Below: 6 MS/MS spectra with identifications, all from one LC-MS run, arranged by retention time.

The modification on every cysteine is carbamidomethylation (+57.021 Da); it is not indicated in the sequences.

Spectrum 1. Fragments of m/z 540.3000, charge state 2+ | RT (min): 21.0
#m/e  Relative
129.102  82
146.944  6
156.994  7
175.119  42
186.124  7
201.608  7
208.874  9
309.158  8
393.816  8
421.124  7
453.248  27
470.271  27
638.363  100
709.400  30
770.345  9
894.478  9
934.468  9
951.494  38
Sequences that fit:
#1 KGGQAPAPPTR (prob. 99%)
PTMs: none | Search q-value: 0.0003 | Measured neutral mass: 1078.585 Da
Annotated peaks: y6 = 638.363 | y1 = 175.119 | y10 = 951.494 | y7 = 709.400 | y4 = 470.271 | b10^2+ = 453.248 | y9 = 894.478 | y10-NH3 = 934.468 | b2 = 186.124

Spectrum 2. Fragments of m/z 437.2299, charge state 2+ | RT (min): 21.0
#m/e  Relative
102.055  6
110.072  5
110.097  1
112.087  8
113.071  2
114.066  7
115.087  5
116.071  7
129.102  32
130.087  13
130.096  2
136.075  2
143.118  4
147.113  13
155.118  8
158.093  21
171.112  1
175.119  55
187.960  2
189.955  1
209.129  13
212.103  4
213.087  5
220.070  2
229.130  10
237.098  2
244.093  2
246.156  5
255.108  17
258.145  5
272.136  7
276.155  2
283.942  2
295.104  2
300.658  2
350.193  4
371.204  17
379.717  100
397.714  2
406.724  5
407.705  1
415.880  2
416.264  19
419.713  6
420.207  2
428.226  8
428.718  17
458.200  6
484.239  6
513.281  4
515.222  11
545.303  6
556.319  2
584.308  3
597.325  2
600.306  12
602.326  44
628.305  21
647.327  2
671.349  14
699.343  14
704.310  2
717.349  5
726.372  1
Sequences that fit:
#1 DRGEGLAR (prob. 99%)
PTMs: none | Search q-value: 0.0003 | Measured neutral mass: 872.445 Da
Annotated peaks: y7^2+ = 379.717 | y1 = 175.119 | y6 = 602.326 | y1-NH3 = 158.093 | b6 = 628.305 | y4 = 416.264 | precursor-NH3^2+ = 428.718 | b2-NH3 = 255.108 | y7-NH3^2+ = 371.204 | b7 = 699.343 | a7 = 671.349 | a6 = 600.306 | b5 = 515.222 | y2-NH3 = 229.130 | immonium R-NH3 = 112.087 | precursor-H2O^2+ = 428.226 | b2 = 272.136 | y5 = 545.303 | b4 = 458.200 | immonium E = 102.055 | y2 = 246.156 | internal GL-CO = 143.118 | internal GEG = 244.093 | internal GL = 171.112

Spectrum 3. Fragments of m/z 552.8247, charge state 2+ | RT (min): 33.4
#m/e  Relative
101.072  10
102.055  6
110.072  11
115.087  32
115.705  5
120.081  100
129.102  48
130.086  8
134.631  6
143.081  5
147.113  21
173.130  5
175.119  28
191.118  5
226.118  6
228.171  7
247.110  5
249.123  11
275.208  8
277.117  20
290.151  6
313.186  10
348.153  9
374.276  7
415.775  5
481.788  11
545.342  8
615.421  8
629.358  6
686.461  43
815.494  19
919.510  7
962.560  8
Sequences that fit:
#1 AAFEALQVKK (prob. 99%)
PTMs: none | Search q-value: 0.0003 | Measured neutral mass: 1103.635 Da
Annotated peaks: immonium F = 120.081 | y1-H2O = 129.102 | y6 = 686.461 | a2 = 115.087 | y1 = 147.113 | internal FE = 277.117 | y7 = 815.494 | y8^2+ = 481.788 | internal FE-CO = 249.123 | internal ALQ = 313.186 | immonium Q = 101.072 | internal AFE = 348.153 | y8 = 962.560 | y1-NH3 = 130.086 | y2 = 275.208 | y5 = 615.421 | internal VK = 228.171 | y3 = 374.276 | immonium E = 102.055 | b3 = 290.151 | b2 = 143.081

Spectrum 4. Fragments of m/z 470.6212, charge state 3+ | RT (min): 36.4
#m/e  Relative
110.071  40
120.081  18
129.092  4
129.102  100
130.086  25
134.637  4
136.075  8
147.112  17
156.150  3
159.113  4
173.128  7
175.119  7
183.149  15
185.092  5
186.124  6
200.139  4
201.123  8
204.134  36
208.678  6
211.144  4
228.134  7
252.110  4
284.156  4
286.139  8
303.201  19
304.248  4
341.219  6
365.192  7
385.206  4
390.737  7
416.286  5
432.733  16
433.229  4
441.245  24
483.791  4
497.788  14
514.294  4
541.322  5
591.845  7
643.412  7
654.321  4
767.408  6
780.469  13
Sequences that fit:
#1 KVTTTVHNIIVGK (prob. 99%)
PTMs: none | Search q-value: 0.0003 | Measured neutral mass: 1408.842 Da
Annotated peaks: y1-H2O = 129.102 | immonium H = 110.071 | y2 = 204.134 | y1-NH3 = 130.086 | b8^2+ = 441.245 | y3 = 303.201 | y1 = 147.112 | b8-NH3^2+ = 432.733 | b9^2+ = 497.788 | y7 = 780.469 | internal VT = 201.123 | internal VT-CO = 173.128 | y6 = 643.412 | y11^2+ = 591.845 | internal HNI = 365.192 | y7^2+ = 390.737 | internal NI = 228.134 | internal NII = 341.219 | y2-H2O = 186.124 | y10^2+ = 541.322 | y4 = 416.286 | b2-NH3 = 211.144 | internal HN = 252.110 | internal NI-CO = 200.139

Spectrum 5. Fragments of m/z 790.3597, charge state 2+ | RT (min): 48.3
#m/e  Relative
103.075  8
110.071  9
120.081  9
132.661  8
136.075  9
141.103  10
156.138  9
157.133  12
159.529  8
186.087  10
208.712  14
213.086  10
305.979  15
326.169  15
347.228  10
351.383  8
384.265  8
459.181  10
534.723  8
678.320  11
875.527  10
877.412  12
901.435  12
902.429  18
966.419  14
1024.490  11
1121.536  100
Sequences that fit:
#1 SDANAPFAQWSTER (prob. 90%)
PTMs: none | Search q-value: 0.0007 | Measured neutral mass: 1578.705 Da
Annotated peaks: y9 = 1121.536 | y7 = 877.412 | y8 = 1024.490 | y5 = 678.320 | b5 = 459.181 | internal AN = 186.087 | immonium F = 120.081

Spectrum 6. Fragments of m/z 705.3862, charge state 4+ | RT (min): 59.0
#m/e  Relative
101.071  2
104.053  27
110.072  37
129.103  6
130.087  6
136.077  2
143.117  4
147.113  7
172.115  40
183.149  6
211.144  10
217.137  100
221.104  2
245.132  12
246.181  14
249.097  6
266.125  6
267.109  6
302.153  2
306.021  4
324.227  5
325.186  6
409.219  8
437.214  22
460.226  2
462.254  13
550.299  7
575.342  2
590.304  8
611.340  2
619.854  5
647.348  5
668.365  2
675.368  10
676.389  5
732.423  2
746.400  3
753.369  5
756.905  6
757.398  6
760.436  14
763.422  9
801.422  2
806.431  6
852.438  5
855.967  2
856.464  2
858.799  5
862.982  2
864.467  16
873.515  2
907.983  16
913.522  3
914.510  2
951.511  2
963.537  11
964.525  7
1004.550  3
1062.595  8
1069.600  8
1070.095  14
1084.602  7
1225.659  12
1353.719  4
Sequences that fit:
#1 MIGLEHPLIPVQHQYVVTSTISEVK (prob. 99%)
PTMs: none | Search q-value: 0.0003 | Measured neutral mass: 2817.516 Da
Annotated peaks: a2 = 217.137 | immonium H = 110.072 | immonium M = 104.053 | internal GLEH = 437.214 | y16^2+ = 907.983 | y8 = 864.467 | y2 = 246.181 | y19^2+ iso1 = 1070.095 | y4 = 462.254 | y11 = 1225.659 | b2 = 245.132 | y9 = 963.537 | internal PL = 211.144 | y7 = 763.422 | y19^2+ = 1069.600 | internal PVQHQ = 590.304 | y10 = 1062.595 | y1 = 147.113 | y17^2+ = 964.525 | y1-H2O = 129.103 | internal EH = 267.109 | y1-NH3 = 130.087 | internal EH-H2O = 249.097 | internal PVQ = 325.186 | internal QH = 266.125 | internal PL-CO = 183.149 | y23^3+ = 858.799 | internal PVQHQY = 753.369 | internal PLI = 324.227 | y6 = 676.389 | y12 = 1353.719 | b9 = 1004.550 | y7-NH3 = 746.400 | immonium Q = 101.071 | b3 = 302.153 | y5 = 575.342 | y12-H2O^2+ = 668.365 | immonium Y = 136.077 | y14-NH3^2+ = 801.422

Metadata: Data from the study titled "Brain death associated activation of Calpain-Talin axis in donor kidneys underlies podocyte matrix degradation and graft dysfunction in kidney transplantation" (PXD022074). Species of origin: Homo sapiens. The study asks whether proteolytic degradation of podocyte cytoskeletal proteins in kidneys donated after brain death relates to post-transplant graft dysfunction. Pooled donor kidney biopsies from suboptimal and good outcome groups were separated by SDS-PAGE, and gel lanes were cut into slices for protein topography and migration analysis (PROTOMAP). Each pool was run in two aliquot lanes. The protease here was trypsin. Mass spectrometer used: Q Exactive HF.